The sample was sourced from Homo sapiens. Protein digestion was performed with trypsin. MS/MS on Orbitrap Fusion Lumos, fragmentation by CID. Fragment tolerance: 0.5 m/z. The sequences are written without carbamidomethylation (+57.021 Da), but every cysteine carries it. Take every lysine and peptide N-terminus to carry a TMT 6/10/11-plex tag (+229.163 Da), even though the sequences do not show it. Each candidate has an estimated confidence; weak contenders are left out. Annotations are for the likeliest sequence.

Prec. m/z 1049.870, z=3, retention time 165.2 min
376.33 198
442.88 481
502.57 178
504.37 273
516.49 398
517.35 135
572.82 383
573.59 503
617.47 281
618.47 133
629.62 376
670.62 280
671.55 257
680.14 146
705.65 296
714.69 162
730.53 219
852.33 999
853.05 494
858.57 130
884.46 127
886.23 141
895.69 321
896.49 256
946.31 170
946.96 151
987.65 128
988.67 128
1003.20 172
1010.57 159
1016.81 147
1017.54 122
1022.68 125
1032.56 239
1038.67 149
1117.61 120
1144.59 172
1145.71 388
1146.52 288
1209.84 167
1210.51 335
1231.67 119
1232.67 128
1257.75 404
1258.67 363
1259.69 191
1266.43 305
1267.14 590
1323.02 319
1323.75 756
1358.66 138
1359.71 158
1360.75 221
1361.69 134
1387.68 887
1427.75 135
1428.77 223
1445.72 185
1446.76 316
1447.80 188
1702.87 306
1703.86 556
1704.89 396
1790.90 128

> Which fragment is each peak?
y1	376.33
b6^2+	442.88
y2	504.37
b7^2+	516.49
b8^2+	572.82
y3	617.47
y3 M+1	618.47
b9^2+	629.62
b10^2+	680.14
y4	730.53
y13^2+	852.33
y5	858.57
b6	884.46
y14^2+	895.69
y15^2+	946.31
y6	987.65
b17^2+	1016.81
b8	1144.59
b19^2+	1145.71
b20^2+	1209.84
y8	1231.67
b9	1257.75
b9 M+1	1258.67
b21^2+	1266.43
b22^2+	1323.02
b10	1358.66
y9	1360.75
y9 M+1	1361.69
b11-H2O	1427.75
b11	1445.72
y13	1702.87

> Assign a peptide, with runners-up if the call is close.
MGHDVDFLITSPGSTEDEEQLLQK (prob. 99%)

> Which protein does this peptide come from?
DNA nucleotidylexotransferase (DNTT, P04053), residues 340 to 363.